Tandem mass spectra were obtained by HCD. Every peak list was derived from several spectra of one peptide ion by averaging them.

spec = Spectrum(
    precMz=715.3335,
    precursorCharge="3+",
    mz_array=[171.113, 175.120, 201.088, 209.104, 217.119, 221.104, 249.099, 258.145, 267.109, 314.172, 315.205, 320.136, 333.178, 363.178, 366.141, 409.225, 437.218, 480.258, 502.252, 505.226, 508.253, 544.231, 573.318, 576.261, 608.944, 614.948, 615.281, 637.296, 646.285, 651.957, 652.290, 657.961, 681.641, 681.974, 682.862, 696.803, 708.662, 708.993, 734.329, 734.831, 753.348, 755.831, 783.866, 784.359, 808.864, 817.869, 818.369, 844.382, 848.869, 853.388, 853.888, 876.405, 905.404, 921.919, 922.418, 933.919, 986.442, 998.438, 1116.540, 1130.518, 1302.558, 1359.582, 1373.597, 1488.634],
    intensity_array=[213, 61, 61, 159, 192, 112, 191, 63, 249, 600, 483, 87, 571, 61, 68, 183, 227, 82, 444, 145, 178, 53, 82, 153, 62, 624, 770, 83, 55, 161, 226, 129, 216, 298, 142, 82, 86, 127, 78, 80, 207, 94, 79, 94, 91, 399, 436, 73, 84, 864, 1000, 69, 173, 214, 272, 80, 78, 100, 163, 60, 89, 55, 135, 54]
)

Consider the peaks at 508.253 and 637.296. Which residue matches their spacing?
The gap is 129.043, which matches glutamate (E), residue mass 129.043.

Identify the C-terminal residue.
Lysine, i.e. K.

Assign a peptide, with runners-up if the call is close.
VAEHAEICGRCVSNVAGDGEK
Chance of being right: 0.99

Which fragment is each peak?
171.113,b2
258.145,y2-H2O
314.172,internal-AEI
333.178,y3
409.225,a4
437.218,b4
480.258,a5
505.226,y5
508.253,b5
576.261,y6
637.296,b6
853.388,b8
876.405,y9